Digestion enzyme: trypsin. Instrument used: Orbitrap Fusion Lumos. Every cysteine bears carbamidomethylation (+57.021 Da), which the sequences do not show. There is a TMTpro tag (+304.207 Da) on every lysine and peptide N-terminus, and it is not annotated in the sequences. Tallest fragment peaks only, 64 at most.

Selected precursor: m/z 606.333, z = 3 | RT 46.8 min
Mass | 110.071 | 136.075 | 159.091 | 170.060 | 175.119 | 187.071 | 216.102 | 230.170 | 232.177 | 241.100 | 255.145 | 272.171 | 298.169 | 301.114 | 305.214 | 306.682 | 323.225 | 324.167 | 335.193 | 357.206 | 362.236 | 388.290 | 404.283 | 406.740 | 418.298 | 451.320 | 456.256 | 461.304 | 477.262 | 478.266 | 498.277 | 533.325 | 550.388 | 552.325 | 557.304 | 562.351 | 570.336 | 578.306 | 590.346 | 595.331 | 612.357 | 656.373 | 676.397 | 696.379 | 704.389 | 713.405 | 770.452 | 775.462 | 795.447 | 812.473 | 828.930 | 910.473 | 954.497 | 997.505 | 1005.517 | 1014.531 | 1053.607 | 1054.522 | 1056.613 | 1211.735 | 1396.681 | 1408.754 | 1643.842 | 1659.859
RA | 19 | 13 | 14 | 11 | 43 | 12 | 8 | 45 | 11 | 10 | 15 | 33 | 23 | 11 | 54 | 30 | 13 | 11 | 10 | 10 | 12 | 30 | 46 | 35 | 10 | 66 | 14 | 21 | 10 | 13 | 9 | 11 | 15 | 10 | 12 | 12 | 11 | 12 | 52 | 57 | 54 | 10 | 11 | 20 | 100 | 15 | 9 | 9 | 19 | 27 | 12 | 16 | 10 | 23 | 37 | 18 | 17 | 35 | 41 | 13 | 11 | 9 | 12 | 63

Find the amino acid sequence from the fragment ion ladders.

The neutral mass is 1815.977 Da for the 3+ precursor at m/z 606.333.

y ladder, read from the C-terminal end, beginning with water plus a proton (19.018):
y1 175.119: +156.101 = R
y2 272.171: +97.052 = P
y? 612.357: +340.186 = a gap (residues unknown)
y? 713.405: +101.048 = T
y? 812.473: +99.068 = V
y? 1014.531: +202.058 = a gap, perhaps A + M, or D + S
Last y ion to MH+: 802.45 = a gap (residues unknown)

We read the b series from the N-terminus, starting from a proton (1.007):
b1 404.283: +403.276 = V with the terminal +304.21
b2 461.304: +57.021 = G
b3 590.346: +129.042 = E
b4 704.389: +114.043 = N
b? 1005.517: +301.128 = a gap (residues unknown)

Across the two ladders, b 704.389 to the complement of y 1014.531: 99.07 = V

These singly charged ions give only part of the sequence: VGENV[202.058]VT[340.186]PR.

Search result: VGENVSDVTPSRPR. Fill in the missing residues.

202.058 = SD (calculated 202.059)
340.186 = PSR (calculated 340.186)
The peptide's calculated mass is 1815.976 Da.

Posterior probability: 99%
Annotation: y1 = 175.119, internal GE = 187.071, y2-NH3 = 255.145, y2 = 272.171, y5-NH3^2+ = 298.169, internal GEN = 301.114, tag ion = 305.214, y5^2+ = 306.682, y6^2+ = 357.206, b1 = 404.283, y7^2+ = 406.740, b2 = 461.304, y4-NH3 = 498.277, y10^2+ = 557.304, a3 = 562.351, b3 = 590.346, y5-NH3 = 595.331, y5 = 612.357, a4 = 676.397, y6-NH3 = 696.379, b4 = 704.389, y6 = 713.405, y7-NH3 = 795.447, y7 = 812.473, y8-NH3 = 910.473, y9-NH3 = 997.505, b7 = 1005.517, y9 = 1014.531, y13-NH3 = 1396.681